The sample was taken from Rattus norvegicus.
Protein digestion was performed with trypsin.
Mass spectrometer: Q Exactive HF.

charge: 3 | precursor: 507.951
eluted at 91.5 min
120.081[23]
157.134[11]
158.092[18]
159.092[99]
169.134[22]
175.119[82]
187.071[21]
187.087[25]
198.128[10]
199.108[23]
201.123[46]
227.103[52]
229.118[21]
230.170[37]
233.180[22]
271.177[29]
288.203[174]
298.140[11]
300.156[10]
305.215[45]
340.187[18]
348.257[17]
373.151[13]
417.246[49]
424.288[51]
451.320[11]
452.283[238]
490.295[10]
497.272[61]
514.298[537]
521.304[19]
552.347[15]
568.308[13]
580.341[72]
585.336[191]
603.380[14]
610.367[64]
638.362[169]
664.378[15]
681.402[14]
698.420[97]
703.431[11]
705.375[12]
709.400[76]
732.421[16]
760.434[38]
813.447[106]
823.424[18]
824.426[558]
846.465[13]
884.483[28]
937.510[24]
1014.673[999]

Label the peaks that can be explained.
y1 +R: 175.119
y2 +L: 288.203
y3 +E: 417.246
y4 +P: 514.298
y5 +A: 585.336
y6 +L: 698.420
y7 +D: 813.447
y8 +A: 884.483
b1 +(+304.21)-F: 452.283
b2 +W: 638.362
b3 +A: 709.400
b4 +D: 824.426
b5 +L: 937.510
y1-NH3: 158.092
y2-NH3: 271.177
y4-NH3: 497.272
y5-NH3: 568.308
a1: 424.288
a2: 610.367
a3: 681.402
int AD: 187.071
int PE-CO: 199.108
int DL-CO: 201.123
int PE: 227.103
int DL: 229.118
int APE: 298.140
int ADL: 300.156
int PEL: 340.187
int WAD: 373.151
immonium F: 120.081
immonium W: 159.092
whole tag: 305.215

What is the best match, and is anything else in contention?
(+304.21)-FWADLAPELR [99%]

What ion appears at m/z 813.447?
mz=813.447; ion=y7; description=the last 7 residues (DLAPELR), charge 1+